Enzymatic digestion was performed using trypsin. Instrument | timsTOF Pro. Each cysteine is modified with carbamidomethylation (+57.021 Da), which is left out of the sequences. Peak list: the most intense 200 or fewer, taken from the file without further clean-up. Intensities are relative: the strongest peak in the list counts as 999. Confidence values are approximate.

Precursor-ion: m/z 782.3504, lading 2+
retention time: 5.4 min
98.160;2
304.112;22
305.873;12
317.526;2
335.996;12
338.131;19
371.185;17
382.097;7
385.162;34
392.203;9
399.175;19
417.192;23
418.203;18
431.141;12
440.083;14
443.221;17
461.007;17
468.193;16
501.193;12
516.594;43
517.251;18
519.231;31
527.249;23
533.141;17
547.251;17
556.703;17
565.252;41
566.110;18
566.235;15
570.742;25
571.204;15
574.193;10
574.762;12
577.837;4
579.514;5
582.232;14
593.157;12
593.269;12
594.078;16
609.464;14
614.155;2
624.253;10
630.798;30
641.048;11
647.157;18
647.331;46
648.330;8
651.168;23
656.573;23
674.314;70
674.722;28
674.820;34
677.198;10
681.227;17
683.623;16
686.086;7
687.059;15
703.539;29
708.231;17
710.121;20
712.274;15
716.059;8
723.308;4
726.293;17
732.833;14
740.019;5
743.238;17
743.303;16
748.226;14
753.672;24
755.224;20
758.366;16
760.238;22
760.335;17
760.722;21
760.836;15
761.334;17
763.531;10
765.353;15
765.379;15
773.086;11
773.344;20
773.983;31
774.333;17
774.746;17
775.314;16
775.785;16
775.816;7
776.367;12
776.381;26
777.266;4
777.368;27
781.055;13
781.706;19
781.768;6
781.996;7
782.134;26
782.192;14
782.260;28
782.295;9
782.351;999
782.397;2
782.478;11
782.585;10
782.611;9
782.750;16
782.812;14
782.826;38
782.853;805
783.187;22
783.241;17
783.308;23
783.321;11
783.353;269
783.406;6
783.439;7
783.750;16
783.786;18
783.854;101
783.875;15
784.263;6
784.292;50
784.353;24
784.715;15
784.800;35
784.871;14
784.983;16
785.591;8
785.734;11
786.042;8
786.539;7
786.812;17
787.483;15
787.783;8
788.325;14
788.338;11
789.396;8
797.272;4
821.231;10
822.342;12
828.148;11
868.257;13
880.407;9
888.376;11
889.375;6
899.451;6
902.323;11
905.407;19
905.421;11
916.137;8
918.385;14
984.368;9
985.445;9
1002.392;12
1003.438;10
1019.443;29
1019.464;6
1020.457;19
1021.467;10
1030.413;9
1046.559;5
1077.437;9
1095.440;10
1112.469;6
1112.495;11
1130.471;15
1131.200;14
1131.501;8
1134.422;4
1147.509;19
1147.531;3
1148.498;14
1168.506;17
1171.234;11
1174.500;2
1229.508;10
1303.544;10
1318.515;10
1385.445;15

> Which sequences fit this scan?
TDSLQNEEKEENK
P(correct): 99%

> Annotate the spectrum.
b3 304.112 | b4 417.192 | int. SLQN 443.221 | y4 519.231 | b5-H2O 527.249 | y9-H2O++ 565.252 | y10++ 630.798 | y5 647.331 | y5 isotope 648.330 | y11++ 674.314 | y11++ isotope 674.820 | y12-NH3++ 723.308 | y6-H2O 758.366 | a7 760.335 | precursor-H2O++ 773.344 | y6 776.381 | precursor++ 782.351 | b7 788.338 | y7-NH3 888.376 | y7-NH3 isotope 889.375 | y7 905.421 | y8 1019.443 | y9-NH3 1130.471 | y9 1147.509 | b10 1174.500 | b11 1303.544

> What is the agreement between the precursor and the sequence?
Taking 782.3603 as the calculated m/z, the error equals -12.6 ppm.

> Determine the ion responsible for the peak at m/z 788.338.
m/z 788.338 is labelled b7, which refers to the first 7 residues (TDSLQNE), charge 1+.